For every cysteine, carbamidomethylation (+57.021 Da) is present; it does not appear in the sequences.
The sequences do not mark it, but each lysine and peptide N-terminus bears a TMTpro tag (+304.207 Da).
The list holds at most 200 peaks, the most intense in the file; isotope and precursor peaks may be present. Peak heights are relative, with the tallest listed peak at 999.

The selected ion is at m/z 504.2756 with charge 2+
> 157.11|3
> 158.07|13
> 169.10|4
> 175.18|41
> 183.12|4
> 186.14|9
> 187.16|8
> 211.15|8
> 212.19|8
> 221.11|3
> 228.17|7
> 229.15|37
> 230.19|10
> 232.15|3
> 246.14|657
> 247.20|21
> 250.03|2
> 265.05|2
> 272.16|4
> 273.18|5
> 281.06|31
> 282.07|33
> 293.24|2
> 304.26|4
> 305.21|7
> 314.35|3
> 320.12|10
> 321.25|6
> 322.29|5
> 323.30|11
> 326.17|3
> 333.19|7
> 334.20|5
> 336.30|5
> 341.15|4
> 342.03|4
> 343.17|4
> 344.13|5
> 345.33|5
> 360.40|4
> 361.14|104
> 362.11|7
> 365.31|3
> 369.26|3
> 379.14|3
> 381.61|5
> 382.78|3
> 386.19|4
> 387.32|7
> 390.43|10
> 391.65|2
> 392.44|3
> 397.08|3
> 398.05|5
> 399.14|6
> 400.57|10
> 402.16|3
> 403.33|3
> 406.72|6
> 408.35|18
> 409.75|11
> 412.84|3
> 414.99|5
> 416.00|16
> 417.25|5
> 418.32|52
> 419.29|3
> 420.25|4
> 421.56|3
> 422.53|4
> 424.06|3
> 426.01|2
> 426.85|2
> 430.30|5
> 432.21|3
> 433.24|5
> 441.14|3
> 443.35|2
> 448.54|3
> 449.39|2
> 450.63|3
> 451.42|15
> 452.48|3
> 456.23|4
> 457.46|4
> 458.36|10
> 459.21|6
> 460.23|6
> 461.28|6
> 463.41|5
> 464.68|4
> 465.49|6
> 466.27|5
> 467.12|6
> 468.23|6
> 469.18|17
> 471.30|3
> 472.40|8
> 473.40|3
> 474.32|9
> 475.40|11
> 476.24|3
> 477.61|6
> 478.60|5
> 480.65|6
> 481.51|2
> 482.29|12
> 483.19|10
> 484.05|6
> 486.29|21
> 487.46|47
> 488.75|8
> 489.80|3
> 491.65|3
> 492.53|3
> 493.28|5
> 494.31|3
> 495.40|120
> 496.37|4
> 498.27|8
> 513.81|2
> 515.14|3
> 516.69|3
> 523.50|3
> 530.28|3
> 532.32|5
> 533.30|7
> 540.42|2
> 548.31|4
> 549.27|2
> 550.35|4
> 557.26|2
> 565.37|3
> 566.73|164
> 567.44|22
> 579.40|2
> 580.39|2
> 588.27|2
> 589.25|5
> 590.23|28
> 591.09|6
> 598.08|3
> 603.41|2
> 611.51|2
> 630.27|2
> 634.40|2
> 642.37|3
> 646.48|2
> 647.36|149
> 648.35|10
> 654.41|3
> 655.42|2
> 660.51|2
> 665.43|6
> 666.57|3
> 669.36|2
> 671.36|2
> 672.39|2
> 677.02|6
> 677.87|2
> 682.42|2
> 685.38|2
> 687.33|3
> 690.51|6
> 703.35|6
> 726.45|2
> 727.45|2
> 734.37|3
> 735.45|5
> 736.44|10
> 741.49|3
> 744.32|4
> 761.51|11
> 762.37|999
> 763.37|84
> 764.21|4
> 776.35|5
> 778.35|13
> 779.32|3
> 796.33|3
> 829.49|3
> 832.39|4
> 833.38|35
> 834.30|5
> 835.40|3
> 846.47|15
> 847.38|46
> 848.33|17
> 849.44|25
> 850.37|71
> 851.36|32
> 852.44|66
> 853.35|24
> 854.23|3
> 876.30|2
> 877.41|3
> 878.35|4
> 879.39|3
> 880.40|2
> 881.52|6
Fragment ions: 175.18 [y1]; 246.14 [y2]; 361.14 [y3]; 590.23 [y6]; 418.32 [b1]; 647.36 [b4]; 762.37 [b5]; 833.38 [b6]; 229.15 [y2-NH3]; 495.40 [precursor-H2O++]; 362.11 [y3 isotope]; 419.29 [b1 isotope]; 591.09 [y6 isotope]; 648.35 [b4 isotope]; 763.37 [b5 isotope]; 834.30 [b6 isotope]
Proposed sequence: LGGDDAR (confidence 98%)
Modifications: only the fixed ones; Error: -0.2 ppm; Bond coverage: 4 of 6; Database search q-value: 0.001; Protein match: Protein HEXIM1 (HEXIM1, O94992); Residues: 315-321; Protein's organism: Homo sapiens; Neutral mass: 1006.537 Da; Residues whose order the peaks leave open: G2-D4

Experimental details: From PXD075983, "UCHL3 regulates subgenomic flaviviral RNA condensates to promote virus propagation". Species: Homo sapiens. The sample: strain: HEK293; material: streptavidin pulldown of cell lysate; extract: biotinylated proteins (BASU proximity labelling, streptavidin enrichment); mixed conditions: ZIKV sfRNA-BoxB or control RNA motif, Zika virus or mock infection. Proteins were digested with trypsin. Mass spectrometer Q Exactive HF, fragmentation CID. MS2 resolution: low (0.5 m/z tolerance).